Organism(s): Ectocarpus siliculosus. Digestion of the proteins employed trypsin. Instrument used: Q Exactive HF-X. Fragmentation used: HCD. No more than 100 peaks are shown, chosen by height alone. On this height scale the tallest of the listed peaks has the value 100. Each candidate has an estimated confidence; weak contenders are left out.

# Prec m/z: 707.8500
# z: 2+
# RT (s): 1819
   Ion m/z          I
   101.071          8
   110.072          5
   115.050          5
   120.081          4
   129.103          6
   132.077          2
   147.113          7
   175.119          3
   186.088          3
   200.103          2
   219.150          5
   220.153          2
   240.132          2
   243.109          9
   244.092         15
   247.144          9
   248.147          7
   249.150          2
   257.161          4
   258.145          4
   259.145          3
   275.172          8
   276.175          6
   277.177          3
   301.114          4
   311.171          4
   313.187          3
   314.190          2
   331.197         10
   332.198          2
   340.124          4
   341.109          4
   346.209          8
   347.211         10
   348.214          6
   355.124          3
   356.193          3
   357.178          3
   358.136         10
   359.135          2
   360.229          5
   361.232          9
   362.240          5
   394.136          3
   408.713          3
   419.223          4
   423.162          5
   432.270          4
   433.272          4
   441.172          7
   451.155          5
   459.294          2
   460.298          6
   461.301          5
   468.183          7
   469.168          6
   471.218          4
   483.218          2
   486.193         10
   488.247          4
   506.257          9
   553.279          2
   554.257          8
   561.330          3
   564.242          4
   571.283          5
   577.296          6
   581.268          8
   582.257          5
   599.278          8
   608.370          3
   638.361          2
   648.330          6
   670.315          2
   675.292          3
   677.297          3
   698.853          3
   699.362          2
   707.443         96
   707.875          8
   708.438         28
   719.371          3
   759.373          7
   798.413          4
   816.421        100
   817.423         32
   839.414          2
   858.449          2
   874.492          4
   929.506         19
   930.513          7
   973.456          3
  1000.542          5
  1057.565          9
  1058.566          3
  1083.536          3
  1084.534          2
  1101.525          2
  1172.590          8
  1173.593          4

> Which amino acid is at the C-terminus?
The residue is lysine (K).

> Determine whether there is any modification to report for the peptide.
No.

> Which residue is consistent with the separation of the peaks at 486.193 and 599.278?
For a gap of 113.085, the match is leucine or isoleucine (L/I), with residue mass 113.084.

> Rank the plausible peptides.
GGQDGALPAAASGGSAK, 0.98

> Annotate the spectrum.
147.113  y1
419.223  y5
506.257  y6
577.296  y7
648.330  y8
719.371  y9
816.421  y10
408.713  y10++
929.506  y11
1000.542  y12
1057.565  y13
1172.590  y14
115.050  b2
243.109  b3
358.136  b4
486.193  b6
599.278  b7
129.103  y1-H2O
488.247  y6-H2O
798.413  y10-H2O
340.124  b4-H2O
341.109  b4-NH3
468.183  b6-H2O
469.168  b6-NH3
581.268  b7-H2O
582.257  b7-NH3
571.283  a7
186.088  internal GQ
240.132  internal PAA
244.092  internal QD
301.114  internal GQD
311.171  internal PAAA
357.178  internal DGAL
101.071  imm(Q)
817.423  y10 isotope
930.513  y11 isotope
1058.566  y13 isotope
1173.593  y14 isotope